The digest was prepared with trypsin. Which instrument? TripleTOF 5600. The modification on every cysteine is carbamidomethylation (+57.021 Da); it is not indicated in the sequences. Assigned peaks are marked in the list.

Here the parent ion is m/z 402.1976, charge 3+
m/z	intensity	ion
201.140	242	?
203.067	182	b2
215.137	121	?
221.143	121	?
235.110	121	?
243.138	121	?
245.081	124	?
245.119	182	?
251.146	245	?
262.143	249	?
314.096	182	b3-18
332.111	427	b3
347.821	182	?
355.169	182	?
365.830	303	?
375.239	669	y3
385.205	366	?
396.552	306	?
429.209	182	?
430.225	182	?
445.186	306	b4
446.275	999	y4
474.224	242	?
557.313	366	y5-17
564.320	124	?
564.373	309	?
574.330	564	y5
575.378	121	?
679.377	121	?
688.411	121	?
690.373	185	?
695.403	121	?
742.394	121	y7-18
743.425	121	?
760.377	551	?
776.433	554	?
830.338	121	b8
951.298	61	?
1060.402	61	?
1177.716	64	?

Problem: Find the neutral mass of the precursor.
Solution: 1203.571 Da, which is the difference m/z − 1.00728 multiplied by 3.

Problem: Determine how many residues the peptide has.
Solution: It has 11 residues.

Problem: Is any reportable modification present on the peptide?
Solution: No modifications to list.

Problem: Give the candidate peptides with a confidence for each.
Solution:
1) SDEIGEQALSR	0.99